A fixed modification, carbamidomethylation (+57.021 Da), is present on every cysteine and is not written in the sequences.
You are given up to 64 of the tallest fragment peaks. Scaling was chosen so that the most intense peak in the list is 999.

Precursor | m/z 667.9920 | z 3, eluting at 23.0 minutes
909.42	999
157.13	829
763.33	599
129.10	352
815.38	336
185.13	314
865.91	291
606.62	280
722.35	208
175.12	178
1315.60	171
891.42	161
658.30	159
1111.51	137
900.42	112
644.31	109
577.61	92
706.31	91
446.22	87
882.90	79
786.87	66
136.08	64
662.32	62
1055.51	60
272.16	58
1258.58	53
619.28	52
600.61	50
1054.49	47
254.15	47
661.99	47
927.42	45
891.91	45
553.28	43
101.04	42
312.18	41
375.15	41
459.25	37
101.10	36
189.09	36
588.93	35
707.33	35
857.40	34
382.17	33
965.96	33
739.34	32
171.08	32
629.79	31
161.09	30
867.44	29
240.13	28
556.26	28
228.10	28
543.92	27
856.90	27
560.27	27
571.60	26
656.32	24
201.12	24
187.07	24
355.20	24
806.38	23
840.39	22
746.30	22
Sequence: ALSTGEKGFGYKGSCFHR
Probability correct: 99%
PTMs: only the fixed ones
Elemental formula: C88H132N26O26S
Mass error: +0.7 ppm
Matched intensity: 85%
Bond coverage: 17 of 17
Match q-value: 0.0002
Assigned peaks: 136.08 immonium Y, 157.13 a2, 161.09 int ST-CO, 171.08 int ST-H2O, 175.12 y1, 185.13 b2, 187.07 int GE, 189.09 int ST, 201.12 int LS, 254.15 b3-H2O, 272.16 b3, 312.18 y2, 355.20 b4-H2O, 375.15 int STGE, 382.17 y6^2, 446.22 y7^2, 459.25 y3, 556.26 y9^2, 577.61 y15^3, 606.62 y16^3, 619.28 y4, 629.79 y10^2, 644.31 y17^3, 658.30 y11^2, 661.99 parent-H2O^3, 662.32 parent-NH3^3, 706.31 y5, 722.35 y12^2, 746.30 y6-NH3, 763.33 y6, 786.87 y13^2, 806.38 y14-H2O^2, 815.38 y14^2, 856.90 y15-H2O^2, 857.40 y15-NH3^2, 865.91 y15^2, 891.42 y7, 900.42 y16-H2O^2, 909.42 y16^2, 965.96 y17^2, 1054.49 y8, 1111.51 y9, 1258.58 y10, 1315.60 y11

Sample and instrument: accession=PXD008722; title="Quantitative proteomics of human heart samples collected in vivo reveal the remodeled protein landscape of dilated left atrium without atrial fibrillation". Sampled organism(s): Homo sapiens. Sample details: material: right atrium biopsy; clinical group: mitral valve regurgitation; fraction: 1. Digestion enzyme: trypsin. Mass spectrometer: Q Exactive. Fragmentation method: HCD.